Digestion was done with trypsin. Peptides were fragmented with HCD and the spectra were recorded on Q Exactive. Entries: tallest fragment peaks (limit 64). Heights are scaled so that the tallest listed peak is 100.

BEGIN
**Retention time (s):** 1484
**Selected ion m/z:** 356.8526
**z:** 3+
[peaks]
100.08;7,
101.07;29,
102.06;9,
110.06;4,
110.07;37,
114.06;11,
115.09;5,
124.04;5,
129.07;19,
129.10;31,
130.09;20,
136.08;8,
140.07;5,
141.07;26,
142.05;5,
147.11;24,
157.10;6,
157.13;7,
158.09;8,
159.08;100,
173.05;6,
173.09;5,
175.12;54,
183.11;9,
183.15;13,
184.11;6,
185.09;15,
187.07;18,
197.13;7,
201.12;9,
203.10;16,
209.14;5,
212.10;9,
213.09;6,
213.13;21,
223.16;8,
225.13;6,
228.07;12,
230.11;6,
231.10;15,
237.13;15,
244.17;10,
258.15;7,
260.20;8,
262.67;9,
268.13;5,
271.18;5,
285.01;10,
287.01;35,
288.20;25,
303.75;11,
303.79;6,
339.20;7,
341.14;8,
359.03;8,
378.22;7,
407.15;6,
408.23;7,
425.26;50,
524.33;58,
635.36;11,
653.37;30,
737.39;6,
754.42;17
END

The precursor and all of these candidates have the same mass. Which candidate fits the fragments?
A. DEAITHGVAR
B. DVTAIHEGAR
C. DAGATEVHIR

DAGATEVHIR, option C. For the b and y ions, the match counts are 1 for A, 1 for B and 9 for C.

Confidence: 99%
Peaks accounted for:
- AG-CO internal, 101.07
- immonium E, 102.06
- immonium H, 110.07
- AG internal, 129.07
- y1-NH3, 158.09
- a2, 159.08
- AT internal, 173.09
- y1, 175.12
- b2, 187.07
- TE-CO internal, 203.10
- VH-CO internal, 209.14
- GAT-H2O internal, 212.10
- TE-H2O internal, 213.09
- y3++, 213.13
- GAT internal, 230.11
- TE internal, 231.10
- VH internal, 237.13
- y4++, 262.67
- y2-NH3, 271.18
- y2, 288.20
- y3-NH3, 408.23
- y3, 425.26
- y4, 524.33
- y5-H2O, 635.36
- y5, 653.37
- y6-NH3, 737.39
- y6, 754.42